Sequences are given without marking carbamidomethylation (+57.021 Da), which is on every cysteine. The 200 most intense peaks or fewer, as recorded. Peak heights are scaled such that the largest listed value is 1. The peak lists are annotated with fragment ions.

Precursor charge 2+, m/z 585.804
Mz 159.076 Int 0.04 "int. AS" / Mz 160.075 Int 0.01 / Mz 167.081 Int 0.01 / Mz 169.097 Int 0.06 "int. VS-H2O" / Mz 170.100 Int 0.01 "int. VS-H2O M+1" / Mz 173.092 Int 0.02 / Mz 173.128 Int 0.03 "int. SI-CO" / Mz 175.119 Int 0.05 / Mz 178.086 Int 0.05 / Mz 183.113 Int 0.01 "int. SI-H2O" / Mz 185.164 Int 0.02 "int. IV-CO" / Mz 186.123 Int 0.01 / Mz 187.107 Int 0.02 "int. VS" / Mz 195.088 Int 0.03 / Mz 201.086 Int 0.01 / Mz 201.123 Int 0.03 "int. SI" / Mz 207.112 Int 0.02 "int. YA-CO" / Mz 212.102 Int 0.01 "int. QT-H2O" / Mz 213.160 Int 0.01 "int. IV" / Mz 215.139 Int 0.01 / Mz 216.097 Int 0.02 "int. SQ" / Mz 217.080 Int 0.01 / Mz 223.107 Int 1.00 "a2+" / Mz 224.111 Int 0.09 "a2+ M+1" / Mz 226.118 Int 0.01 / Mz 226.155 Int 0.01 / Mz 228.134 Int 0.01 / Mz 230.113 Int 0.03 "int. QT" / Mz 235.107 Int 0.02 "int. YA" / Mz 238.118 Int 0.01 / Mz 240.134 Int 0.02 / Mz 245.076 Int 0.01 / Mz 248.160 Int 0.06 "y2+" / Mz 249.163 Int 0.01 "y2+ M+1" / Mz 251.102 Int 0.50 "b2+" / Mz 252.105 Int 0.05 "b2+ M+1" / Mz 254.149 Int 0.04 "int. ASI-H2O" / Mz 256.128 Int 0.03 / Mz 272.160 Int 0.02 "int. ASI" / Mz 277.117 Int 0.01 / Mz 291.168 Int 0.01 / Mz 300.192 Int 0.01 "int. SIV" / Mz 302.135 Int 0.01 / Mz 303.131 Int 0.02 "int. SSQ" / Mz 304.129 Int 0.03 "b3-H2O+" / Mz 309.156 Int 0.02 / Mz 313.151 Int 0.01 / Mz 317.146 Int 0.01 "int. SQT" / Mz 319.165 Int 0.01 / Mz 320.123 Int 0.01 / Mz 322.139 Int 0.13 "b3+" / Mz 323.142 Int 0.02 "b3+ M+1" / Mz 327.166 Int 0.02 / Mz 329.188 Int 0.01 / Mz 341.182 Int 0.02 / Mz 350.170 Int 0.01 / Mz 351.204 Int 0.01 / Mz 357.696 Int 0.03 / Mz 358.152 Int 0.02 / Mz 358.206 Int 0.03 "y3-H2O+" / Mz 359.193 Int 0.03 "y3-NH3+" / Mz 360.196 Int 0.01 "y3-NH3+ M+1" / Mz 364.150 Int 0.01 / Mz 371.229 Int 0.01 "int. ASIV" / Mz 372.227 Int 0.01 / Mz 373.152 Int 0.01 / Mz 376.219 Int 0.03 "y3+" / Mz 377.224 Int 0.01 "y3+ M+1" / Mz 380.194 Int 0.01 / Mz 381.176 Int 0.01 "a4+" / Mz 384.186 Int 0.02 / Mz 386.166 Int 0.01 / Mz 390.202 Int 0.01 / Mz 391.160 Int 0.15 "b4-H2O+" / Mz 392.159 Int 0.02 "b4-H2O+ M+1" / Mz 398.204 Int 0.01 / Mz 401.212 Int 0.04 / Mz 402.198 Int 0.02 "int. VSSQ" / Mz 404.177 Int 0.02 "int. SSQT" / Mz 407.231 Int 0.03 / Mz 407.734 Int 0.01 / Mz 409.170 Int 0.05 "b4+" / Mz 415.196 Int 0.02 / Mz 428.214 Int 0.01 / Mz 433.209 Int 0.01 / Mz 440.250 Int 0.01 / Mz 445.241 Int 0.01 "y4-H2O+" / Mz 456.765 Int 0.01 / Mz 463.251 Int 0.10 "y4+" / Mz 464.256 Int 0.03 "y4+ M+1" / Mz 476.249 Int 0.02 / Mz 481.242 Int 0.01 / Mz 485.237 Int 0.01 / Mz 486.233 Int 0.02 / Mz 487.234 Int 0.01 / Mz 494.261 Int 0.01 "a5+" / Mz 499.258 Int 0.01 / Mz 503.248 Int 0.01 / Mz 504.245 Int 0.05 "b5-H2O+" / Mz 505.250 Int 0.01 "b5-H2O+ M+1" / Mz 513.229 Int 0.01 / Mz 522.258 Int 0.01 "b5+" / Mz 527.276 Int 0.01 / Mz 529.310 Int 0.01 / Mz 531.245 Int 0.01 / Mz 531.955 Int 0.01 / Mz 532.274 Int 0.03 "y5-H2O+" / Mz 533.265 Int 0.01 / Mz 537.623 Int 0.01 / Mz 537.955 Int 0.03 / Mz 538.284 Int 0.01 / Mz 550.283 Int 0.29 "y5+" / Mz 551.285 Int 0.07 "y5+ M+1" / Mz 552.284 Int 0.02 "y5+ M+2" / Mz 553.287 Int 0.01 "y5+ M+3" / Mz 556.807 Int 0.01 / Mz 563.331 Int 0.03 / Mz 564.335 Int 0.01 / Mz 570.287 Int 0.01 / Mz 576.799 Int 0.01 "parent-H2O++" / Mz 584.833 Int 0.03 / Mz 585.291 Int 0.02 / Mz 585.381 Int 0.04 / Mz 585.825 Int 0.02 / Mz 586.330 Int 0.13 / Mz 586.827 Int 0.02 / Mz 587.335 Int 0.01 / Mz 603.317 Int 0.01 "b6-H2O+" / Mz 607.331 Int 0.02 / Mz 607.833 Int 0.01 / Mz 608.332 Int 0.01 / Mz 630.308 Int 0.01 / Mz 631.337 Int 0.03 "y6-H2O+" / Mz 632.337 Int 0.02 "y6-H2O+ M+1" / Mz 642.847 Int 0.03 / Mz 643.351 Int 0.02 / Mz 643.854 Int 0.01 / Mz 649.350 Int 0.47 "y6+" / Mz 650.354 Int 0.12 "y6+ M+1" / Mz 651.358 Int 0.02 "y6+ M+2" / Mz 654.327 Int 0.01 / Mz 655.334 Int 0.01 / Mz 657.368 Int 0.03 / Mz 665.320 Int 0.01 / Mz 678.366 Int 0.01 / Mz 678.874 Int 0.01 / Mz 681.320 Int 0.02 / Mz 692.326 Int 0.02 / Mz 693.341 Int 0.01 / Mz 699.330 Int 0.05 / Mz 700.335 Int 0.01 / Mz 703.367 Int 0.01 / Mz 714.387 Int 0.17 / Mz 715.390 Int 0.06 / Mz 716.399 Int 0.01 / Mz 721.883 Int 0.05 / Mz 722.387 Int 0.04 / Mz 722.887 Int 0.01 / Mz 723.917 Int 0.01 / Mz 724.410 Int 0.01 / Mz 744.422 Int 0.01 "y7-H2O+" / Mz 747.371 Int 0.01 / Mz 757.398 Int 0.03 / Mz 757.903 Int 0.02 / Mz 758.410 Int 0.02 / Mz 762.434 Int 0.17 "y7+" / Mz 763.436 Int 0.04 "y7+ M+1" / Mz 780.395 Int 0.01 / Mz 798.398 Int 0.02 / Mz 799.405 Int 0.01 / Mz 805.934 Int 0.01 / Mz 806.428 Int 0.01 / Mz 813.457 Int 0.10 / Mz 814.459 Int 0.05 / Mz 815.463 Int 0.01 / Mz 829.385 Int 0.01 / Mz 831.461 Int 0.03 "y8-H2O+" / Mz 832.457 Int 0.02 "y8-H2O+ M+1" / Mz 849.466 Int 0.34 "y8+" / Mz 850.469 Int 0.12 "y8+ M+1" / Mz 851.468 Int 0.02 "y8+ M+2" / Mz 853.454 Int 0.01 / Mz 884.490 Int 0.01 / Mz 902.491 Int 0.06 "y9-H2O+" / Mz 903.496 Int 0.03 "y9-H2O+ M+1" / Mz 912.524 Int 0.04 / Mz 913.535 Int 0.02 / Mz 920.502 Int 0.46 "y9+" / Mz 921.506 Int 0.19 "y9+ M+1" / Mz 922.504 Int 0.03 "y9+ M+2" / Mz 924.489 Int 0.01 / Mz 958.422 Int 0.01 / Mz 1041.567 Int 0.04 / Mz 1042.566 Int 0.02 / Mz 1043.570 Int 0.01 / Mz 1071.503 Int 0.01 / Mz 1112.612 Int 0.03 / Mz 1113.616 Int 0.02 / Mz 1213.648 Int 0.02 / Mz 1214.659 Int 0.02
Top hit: SYASIVSSQTK, probability 0.99
Modified residues: none
Chemical formula: C50H83N13O19
Monoisotopic mass: 1169.5928 Da
Bonds covered: 8 of 10
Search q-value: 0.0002
Order not shown by the fragments: S1-Y2, T10-K11

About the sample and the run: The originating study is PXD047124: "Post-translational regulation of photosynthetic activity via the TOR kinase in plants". The sample was obtained from Nicotiana benthamiana. The sample: material: leaf; treatment: AZD-8055 (TOR inhibitor); dose: 10 µM. The proteins had been digested by trypsin. The peptide ions were fragmented by HCD; the mass spectrometer was Q Exactive.